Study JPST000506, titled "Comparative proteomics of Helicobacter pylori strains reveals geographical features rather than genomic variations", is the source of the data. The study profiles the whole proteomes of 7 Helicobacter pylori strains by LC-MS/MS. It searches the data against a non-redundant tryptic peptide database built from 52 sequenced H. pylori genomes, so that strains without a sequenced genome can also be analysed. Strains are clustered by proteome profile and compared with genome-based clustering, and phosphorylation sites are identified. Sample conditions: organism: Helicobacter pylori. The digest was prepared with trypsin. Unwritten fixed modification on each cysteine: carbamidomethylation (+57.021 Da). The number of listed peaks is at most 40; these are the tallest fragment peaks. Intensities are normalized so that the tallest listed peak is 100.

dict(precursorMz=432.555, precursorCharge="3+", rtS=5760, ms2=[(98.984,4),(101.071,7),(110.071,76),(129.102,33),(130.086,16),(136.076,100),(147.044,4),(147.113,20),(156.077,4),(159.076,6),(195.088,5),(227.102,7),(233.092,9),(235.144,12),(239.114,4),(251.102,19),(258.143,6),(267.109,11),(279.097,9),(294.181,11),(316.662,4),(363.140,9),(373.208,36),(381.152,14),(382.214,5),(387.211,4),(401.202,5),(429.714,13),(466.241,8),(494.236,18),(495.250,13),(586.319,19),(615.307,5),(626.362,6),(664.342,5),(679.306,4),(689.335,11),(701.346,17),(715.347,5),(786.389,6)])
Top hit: HENIIGHGYQK (99%)
Monoisotopic mass: 1294.6418 Da
Explained intensity: 64%
Source protein: Probable malate:quinone oxidoreductase (mqo, A0ABD7CA82)
Protein's organism: Helicobacter pylori
Residues whose order the peaks leave open: H1-E2, Y9-Q10
Fragment ions: 136.076 (Imm-Y), 110.071 (Imm-H), 129.102 (y(1)-H2O+), 147.113 (y(1)+), 494.236 (b(4)+), 130.086 (y(1)-NH3+), 381.152 (b(3)+), 429.714 (b(8)++), 267.109 (b(2)+), 689.335 (y(6)+), 363.140 (b(3)-H2O+), 466.241 (a(4)+), 101.071 (Imm-Q), 258.143 (y(2)-NH3+), 401.202 (b(7)++), 664.342 (b(6)+), 195.088 (internal GH), 239.114 (a(2)+), 316.662 (y(5)++)